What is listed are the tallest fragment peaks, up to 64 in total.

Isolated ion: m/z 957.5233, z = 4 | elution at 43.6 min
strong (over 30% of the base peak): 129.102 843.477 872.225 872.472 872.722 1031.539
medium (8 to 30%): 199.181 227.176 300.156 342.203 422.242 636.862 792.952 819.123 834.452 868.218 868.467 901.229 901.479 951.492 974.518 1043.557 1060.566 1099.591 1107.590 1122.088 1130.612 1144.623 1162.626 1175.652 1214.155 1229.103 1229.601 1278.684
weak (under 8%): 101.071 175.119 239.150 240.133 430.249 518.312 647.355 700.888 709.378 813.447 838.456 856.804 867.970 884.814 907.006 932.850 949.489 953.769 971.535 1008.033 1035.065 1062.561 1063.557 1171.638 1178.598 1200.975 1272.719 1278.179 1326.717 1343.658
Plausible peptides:
  LLDPPLHEFLPQTKEQQLDLAQKIGMPVEVIMR | 0.99
Molecular formula: C173H284N44O49S2
Theoretical neutral mass: 3826.0525 Da
Intensity explained: 71%
Bond coverage: 19 of 32
Protein: Pyruvate, phosphate dikinase (Amuc_1974, B2UNS1)
Position in protein: 658-690
Taxon: Akkermansia muciniphila
Order not shown by the fragments: P4-E8, P11-Q12, T13-K14, L18-D19, L20-A21, P27-V28, V30-M32
Marked peaks:
* 101.071 = immonium Q
* 175.119 = y1
* 199.181 = a2
* 227.176 = b2
* 300.156 = DLA internal
* 342.203 = b3
* 422.242 = y7++
* 430.249 = KIGM internal
* 518.312 = y4
* 647.355 = y5
* 700.888 = b12++
* 792.952 = y14++
* 843.477 = y7
* 872.225 = y30++++
* 872.472 = y30++++ isotope
* 872.722 = y30++++ 2nd isotope
* 884.814 = y23+++
* 907.006 = y16++
* 932.850 = b24+++
* 971.535 = y25+++
* 974.518 = y8
* 1008.033 = b17++
* 1031.539 = y9
* 1035.065 = y18++
* 1062.561 = b9
* 1063.557 = b9 isotope
* 1099.591 = y19++
* 1122.088 = b19++
* 1144.623 = y10
* 1162.626 = y30+++
* 1175.652 = b10
* 1200.975 = y31+++
* 1214.155 = b21++
* 1278.179 = b22++
* 1278.684 = b22++ isotope
* 1326.717 = y23++

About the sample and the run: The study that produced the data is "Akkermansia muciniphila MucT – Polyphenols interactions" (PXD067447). Taxonomy: Akkermansia muciniphila ATCC BAA-835. Sample details: strain: MucT (ATCC BAA-835); material: cells; medium: basal medium; treatment: vehicle control; time: 21 h. Digestion enzyme: trypsin. Measured on Orbitrap Exploris 480 (HCD).